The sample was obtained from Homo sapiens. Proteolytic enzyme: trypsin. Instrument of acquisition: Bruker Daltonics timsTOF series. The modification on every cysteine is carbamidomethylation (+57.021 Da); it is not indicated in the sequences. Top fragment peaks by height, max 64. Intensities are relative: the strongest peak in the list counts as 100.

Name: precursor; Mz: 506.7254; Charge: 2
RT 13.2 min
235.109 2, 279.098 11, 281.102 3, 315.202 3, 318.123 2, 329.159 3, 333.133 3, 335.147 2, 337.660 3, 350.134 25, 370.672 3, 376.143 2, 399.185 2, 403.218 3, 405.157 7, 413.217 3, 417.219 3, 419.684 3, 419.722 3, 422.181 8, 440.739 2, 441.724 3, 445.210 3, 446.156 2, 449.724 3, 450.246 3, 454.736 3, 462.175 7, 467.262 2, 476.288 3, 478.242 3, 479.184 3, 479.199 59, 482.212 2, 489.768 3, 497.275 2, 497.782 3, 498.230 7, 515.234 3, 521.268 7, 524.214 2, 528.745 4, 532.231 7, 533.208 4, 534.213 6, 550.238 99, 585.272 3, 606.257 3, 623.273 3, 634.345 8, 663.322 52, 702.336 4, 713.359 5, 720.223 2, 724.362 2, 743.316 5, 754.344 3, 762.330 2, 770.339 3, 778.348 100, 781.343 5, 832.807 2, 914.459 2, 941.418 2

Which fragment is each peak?
335.147 [y2 +CR], 422.181 [y3 +S], 479.199 [y4 +G], 550.238 [y5 +A], 663.322 [y6 +L], 778.348 [y7 +D], 941.418 [y8 +Y], 235.109 [b2 +AY], 350.134 [b3 +D], 318.123 [y2-NH3], 405.157 [y3-NH3], 462.175 [y4-NH3], 532.231 [y5-H2O], 533.208 [y5-NH3], 445.210 [b4-H2O], 279.098 [internal YD]

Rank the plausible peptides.
AYDLAGSCR
Confidence in the match: very high, 99%